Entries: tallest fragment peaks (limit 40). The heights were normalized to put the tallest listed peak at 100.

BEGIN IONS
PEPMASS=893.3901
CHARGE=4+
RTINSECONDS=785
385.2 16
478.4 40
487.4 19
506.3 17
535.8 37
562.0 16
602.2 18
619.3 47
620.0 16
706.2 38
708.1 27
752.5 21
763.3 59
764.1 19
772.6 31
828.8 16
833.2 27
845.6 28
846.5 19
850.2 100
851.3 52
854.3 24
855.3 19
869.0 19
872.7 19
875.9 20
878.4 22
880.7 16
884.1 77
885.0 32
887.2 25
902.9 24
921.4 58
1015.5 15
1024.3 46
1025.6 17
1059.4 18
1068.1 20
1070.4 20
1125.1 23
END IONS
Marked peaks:
562.0	y6
619.3	y7 +G
706.2	y8 +S
763.3	y9 +G
850.2	y10 +S
921.4	y11 +A
478.4	b8++
1070.4	b9 +N(deam)
535.8	b9++
708.1	b13++
772.6	b14++ +E
902.9	b17++ +M(ox)GG
1024.3	b19++ +NE
1068.1	b20++ +S
1125.1	b21++ +N
602.2	y7-NH3
833.2	y10-NH3
1015.5	b19-H2O++
884.1	y19++ or b25+++
764.1	y9 M+1
851.3	y10 M+1
Sequence: RRNESVVNN(deam)GSSLEM(ox)GGNESNSANEASGSGGGSGER (0.65) / RRNESVVN(deam)NGSSLEM(ox)GGNESNSANEASGSGGGSGER (0.10) / RRN(deam)ESVVNNGSSLEM(ox)GGNESNSANEASGSGGGSGER (0.10) / something unlisted (0.15)
Protein's organism: Drosophila melanogaster

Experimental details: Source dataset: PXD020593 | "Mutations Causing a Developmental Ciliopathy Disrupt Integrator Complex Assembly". Organisms in this study: Drosophila melanogaster and Homo sapiens. Sample details: strain: S2. The protease used was trypsin. The peptides were measured on Orbitrap Fusion. Fragment m/z values are accurate only to about 0.5.